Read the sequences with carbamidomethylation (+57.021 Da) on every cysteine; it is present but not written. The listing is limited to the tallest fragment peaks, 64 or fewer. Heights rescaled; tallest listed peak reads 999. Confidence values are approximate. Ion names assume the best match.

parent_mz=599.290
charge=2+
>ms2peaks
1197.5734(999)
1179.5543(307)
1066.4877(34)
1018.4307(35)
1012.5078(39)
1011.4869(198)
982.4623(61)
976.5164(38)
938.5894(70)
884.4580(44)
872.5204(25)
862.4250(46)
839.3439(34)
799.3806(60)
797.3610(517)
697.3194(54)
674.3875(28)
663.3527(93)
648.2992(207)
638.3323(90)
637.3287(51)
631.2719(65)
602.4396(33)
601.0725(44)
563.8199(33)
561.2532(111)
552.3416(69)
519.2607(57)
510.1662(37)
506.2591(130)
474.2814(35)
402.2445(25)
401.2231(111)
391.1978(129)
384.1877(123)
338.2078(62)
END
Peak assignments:
384.1877 b2-17
401.2231 b2
506.2591 y7^2
510.1662 int. CYDA
561.2532 b3
637.3287 y5
797.3610 y6
839.3439 b5
1011.4869 y7
1197.5734 p
Candidate peptides:
- WK(+86.04)CYDALR (90%)
Modified residues: hydroxyisobutyrylation on K2 | Formula: C54H80N14O15S | Calculated monoisotopic mass: 1196.5648 Da | Matched intensity: 56% | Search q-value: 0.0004 | Source protein: 2-oxoisovalerate dehydrogenase subunit beta, mitochondrial (Bckdhb, Q6P3A8) | Location: 378-385 | Species: Mus musculus | Measured neutral mass: 1196.565 Da

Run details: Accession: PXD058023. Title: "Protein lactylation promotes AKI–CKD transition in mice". The sample analysed here came from Mus musculus. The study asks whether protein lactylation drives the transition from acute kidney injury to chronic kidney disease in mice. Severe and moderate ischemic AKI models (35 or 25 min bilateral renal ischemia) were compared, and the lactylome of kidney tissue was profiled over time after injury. The sample: material: kidney. Enzymatic digestion was performed using trypsin. Instrument of acquisition: timsTOF Pro. Peaks come from MaxQuant's processed lists, in which most multiply charged fragments are given as 1+.